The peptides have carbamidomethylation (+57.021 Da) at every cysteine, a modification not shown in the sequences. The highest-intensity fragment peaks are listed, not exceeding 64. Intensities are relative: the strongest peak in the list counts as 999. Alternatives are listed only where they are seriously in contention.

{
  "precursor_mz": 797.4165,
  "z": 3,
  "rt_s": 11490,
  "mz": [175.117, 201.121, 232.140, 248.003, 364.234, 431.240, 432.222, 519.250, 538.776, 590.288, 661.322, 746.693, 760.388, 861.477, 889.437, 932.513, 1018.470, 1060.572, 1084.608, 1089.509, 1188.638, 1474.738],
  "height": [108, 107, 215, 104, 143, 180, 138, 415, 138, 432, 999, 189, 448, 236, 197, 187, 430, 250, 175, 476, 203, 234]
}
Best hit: LLHPLSEAAQQLAEEVAASAEGR (0.99)
Modified residues: none
Elemental formula: C102H168N30O36
Monoisotopic mass: 2389.2238 Da
Precursor mass error: +1.6 ppm
Matched intensity: 86%
Cleavages seen: 15 of 22
Precursor neutral mass: 2389.228 Da
Stretches of unproven order: L1-H3, P4-A8, A20-E21
Marked peaks: y1 (175.117), y2 (232.140), y4 (432.222), y5 (519.250), y6 (590.288), y7 (661.322), y8 (760.388), y9 (889.437), y10 (1018.470), y11 (1089.509), b3 (364.234), b8 (861.477), b8 2+ (431.240), b9 (932.513), b10 (1060.572), b11 (1188.638), internal LS (201.121)

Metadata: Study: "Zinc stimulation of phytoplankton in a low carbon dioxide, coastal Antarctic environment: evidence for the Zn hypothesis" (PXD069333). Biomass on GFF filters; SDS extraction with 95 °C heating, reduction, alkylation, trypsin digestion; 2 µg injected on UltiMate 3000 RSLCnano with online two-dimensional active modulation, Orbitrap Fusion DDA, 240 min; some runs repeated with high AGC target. Digestion: trypsin. Which instrument? Orbitrap Fusion.